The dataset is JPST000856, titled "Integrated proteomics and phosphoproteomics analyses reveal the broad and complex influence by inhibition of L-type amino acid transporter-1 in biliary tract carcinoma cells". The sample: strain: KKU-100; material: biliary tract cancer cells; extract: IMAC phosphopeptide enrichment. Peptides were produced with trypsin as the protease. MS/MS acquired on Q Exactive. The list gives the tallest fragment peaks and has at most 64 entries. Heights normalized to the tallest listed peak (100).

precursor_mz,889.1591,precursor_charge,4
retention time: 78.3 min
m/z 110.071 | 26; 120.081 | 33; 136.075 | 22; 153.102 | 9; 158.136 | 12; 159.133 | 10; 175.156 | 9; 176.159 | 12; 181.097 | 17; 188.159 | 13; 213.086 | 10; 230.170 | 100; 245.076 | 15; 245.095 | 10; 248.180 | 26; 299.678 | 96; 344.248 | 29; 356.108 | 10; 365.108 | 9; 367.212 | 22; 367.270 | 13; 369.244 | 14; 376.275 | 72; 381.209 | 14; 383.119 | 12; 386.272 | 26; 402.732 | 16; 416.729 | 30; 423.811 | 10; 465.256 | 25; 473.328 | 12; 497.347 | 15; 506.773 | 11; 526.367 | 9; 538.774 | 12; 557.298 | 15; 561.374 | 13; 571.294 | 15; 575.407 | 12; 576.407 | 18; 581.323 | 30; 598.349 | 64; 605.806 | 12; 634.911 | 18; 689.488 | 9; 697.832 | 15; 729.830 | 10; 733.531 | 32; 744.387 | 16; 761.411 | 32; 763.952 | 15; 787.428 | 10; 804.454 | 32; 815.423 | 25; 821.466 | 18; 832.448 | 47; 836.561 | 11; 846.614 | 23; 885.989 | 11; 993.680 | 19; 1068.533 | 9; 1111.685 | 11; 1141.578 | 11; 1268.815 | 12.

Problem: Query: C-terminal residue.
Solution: Lysine [K].

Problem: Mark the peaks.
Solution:
ion	m/z
y1	376.275
y2	733.531
y2^2	367.270
y3	846.614
y3^2	423.811
y4	993.680
y4^2	497.347
y5^2	561.374
y6	1268.815
y6^2	634.911
y8^2	763.952
y9^2	821.466
y10^2	885.989
b1	386.272
b3	598.349
b3^2	299.678
b4	761.411
b4^2	381.209
b5	832.448
b5^2	416.729
b6^2	465.256
b7^2	538.774
b3-NH3	581.323
b4-NH3	744.387
b5-NH3	815.423
b8-CH4SO	1141.578
a5	804.454
internal-PD	213.086
internal-DE	245.076
internal-PM(+15.99)	245.095
immonium F	120.081
immonium Y	136.075
whole tag	230.170

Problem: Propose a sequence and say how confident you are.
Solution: (+229.16)-RPDYAPM(+15.99)ES(+79.97)S(+79.97)DEEDEEFQFIK(+229.16)K(+229.16) [almost certain]